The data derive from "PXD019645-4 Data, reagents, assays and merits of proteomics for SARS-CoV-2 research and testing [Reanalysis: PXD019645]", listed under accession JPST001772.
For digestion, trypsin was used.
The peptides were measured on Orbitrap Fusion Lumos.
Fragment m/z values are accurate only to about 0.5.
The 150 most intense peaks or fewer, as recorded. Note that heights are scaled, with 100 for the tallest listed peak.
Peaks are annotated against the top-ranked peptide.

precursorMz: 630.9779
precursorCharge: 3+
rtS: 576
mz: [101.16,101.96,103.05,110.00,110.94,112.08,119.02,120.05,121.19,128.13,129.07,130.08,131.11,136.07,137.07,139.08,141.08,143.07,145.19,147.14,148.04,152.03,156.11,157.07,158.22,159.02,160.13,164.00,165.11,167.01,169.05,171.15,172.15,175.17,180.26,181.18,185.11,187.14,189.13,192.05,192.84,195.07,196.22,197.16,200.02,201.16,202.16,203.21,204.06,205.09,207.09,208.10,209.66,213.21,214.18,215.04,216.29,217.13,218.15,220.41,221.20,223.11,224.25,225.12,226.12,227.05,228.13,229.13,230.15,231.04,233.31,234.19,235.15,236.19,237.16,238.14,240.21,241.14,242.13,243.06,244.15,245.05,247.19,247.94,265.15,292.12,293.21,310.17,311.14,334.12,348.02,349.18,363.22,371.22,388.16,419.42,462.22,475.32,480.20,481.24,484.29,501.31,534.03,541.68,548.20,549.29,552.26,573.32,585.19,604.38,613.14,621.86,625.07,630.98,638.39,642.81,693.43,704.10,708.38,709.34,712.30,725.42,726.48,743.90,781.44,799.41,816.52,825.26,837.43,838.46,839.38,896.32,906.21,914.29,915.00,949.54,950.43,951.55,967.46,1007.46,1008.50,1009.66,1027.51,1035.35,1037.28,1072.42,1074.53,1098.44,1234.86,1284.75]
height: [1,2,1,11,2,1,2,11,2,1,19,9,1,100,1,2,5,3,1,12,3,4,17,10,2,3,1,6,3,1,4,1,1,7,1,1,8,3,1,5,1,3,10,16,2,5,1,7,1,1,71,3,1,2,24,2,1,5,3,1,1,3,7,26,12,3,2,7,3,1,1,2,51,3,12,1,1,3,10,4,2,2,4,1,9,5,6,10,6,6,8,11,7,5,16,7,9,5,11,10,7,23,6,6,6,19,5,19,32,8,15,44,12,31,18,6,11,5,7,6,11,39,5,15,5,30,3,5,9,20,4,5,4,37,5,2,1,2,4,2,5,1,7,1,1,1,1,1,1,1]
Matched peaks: 175.17 -> y(1)+ +R, 501.31 -> y(4)+ +IVN, 638.39 -> y(5)+ +H, 725.42 -> y(6)+ +S, 363.22 -> y(6)++, 838.46 -> y(7)+ +I, 967.46 -> y(8)+ +E, 585.19 -> y(10)++ +SD, 642.81 -> y(11)++ +D, 693.43 -> y(12)++ +T, 242.13 -> b(2)+ +QI, 371.22 -> y(3)-NH3+, 708.38 -> y(6)-NH3+, 225.12 -> b(2)-NH3+, 214.18 -> a(2)+, 388.16 -> y(3)+ or b(3)-NH3+, 625.07 -> precursor-H2O+++, 110.00 -> imm(H), 136.07 -> imm(Y), 726.48 -> y(6)+ isotope, 839.38 -> y(7)+ isotope
Interpretation: QIYTTDSDEISHIVNR
Posterior probability: 0.85
Alternative assignments: QLYTTDSDEISHIVNR, probability 0.15
Mods: none; Chemical formula: C80H127N23O30; Monoisotopic mass: 1889.9119 Da; Matched intensity: 31%; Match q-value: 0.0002